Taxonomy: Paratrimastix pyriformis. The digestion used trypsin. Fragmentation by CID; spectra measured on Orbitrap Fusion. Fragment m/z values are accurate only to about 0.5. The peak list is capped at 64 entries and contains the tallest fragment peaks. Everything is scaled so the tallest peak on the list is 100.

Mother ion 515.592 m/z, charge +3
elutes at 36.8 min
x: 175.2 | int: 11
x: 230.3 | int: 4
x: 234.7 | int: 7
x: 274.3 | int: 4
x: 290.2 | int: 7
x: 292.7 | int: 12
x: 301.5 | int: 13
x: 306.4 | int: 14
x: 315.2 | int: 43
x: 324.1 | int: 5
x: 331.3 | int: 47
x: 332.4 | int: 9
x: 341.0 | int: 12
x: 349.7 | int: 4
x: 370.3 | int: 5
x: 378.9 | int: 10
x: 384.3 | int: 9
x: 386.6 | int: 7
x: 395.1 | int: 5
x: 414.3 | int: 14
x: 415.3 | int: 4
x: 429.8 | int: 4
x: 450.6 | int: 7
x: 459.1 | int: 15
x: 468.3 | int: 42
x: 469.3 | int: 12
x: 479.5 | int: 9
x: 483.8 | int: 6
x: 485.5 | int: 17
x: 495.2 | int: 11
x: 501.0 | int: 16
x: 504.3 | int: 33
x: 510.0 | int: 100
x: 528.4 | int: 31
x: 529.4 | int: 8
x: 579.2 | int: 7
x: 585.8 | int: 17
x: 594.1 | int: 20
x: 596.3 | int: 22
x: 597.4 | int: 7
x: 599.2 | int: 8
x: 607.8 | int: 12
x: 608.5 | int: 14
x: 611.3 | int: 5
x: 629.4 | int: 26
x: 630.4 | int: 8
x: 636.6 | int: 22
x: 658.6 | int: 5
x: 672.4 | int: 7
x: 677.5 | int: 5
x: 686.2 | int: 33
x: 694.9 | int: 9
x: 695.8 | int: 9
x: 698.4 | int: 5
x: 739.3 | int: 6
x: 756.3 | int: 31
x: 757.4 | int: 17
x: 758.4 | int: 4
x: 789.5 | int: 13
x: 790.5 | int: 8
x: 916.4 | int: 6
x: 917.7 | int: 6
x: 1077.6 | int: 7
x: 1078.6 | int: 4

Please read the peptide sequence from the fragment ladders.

Neutral precursor mass: 1543.754 Da, from m/z 515.592 at charge 3+.

y ladder from the C-terminus, baseline water + proton = 19.018:
y1 175.2: +156.2 = R
y2 274.3: +99.1 = V
y3 331.3: +57.0 = G
y4 468.3: +137.0 = H
y5 596.3: +128.0 = Q
y6 756.3: +160.0 = C(+57.02)
y7 916.4: +160.1 = C(+57.02)
Gap from the last y ion to MH+: 628.4 = a gap, not read here

We read the b series from the N-terminus, starting from a proton (1.007):
b2 414.3: +413.3 = a gap consistent with A + L/I, or P + S, after taking off the terminal +229.16
b3 528.4: +114.1 = N
b4 629.4: +101.0 = T
b5 789.5: +160.1 = C(+57.02)
b7 1077.6: +288.1 = a gap consistent with C(+57.02) + Q

The steps fix <413.3>NTC(cam)C(cam)QHGVR, where a mass stands for residues that they leave open.

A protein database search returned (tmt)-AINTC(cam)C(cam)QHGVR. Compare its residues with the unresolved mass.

The gap of 413.3 is (tmt)-AI, calculated 413.284.
Calculated mass 1543.755 Da; observed 1543.754 Da.

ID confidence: 99%
Fragment matches: prec-H2O+++ at 510.0, y_3 at 331.3, b_4++ at 315.2, y_4 at 468.3, b_10++ at 686.2, y_6 at 756.3, b_3 at 528.4, b_4 at 629.4, b_9++ at 636.6, y_5 at 596.3, y_6 isotope at 757.4, y_7++ at 459.1, b_2 at 414.3, b_5 at 789.5, y_4 isotope at 469.3, b_8++ at 607.8, y_1 at 175.2, y_6++ at 378.9, b_4 isotope at 630.4, b_3 isotope at 529.4, b_5 isotope at 790.5, y_4++ at 234.7, y_5 isotope at 597.4, b_7 at 1077.6, y_7 at 916.4, b_4-H2O at 611.3, b_7 isotope at 1078.6, y_2 at 274.3, b_2 isotope at 415.3